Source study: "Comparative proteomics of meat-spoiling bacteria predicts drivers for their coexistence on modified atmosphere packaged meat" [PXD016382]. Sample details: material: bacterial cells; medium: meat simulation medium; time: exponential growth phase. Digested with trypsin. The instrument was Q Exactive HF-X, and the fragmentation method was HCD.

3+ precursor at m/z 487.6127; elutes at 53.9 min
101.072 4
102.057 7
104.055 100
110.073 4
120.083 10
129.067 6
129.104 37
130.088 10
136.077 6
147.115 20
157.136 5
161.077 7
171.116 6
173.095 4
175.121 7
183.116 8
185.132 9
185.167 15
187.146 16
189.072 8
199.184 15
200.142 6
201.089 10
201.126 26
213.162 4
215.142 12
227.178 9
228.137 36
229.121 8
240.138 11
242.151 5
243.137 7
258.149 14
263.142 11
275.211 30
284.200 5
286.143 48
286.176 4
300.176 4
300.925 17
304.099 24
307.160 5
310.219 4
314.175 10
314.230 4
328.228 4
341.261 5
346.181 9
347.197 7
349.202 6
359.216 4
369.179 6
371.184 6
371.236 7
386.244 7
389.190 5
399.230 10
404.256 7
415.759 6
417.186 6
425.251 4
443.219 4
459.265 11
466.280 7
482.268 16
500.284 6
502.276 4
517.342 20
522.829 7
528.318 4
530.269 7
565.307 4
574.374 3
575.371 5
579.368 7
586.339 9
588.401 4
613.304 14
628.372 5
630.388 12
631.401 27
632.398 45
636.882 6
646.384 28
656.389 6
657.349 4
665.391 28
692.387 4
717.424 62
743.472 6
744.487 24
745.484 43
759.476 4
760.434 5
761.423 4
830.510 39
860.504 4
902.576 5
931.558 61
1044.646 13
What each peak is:
* 104.055 = Imm-M
* 717.424 = y6
* 931.558 = y8
* 286.143 = internal-GDL
* 830.510 = y7
* 129.104 = y1-H2O
* 275.211 = y2
* 665.391 = y12²⁺
* 646.384 = y5
* 201.126 = internal-DL-CO
* 304.099 = b3
* 147.115 = y1
* 517.342 = y4
* 187.146 = internal-LT-CO
* 199.184 = internal-LL-CO
* 258.149 = internal-EK
* 613.304 = b6-H2O
* 1044.646 = y9
* 215.142 = internal-LT
* 240.138 = internal-EK-H2O
* 399.230 = internal-GDLL
* 130.088 = y1-NH3
* 201.089 = internal-AE
* 314.175 = internal-LAE
* 227.178 = internal-LL
* 185.132 = internal-LA
* 229.121 = internal-DL
* 189.072 = b2
* 386.244 = y3-H2O
* 404.256 = y3
* 579.368 = y10²⁺
* 243.137 = internal-EL
* 102.057 = Imm-E
* 161.077 = a2
* 371.236 = internal-LEK
* 466.280 = y8²⁺
* 522.829 = y9²⁺
* 530.269 = b5
* 417.186 = b4
* 656.389 = y12-H2O²⁺
* 415.759 = y7²⁺
* 636.882 = y11²⁺
* 389.190 = a4
* 157.136 = internal-LA-CO
* 628.372 = y5-H2O
* 173.095 = internal-AE-CO
* 443.219 = internal-AELE
* 502.276 = a5
* 359.216 = y6²⁺
* 328.228 = internal-LLT
* 310.219 = internal-LLT-H2O
Best hit: MGDLLTLAELEKK (0.99)
Mods: none
Chemical formula: C64H113N15O21S
Calculated mass: 1459.7956 Da
Precursor error: +14.1 ppm
Explained intensity: 64%
Organism: Carnobacterium maltaromaticum
Measured neutral mass: 1459.816 Da
Residues the ladder does not order: none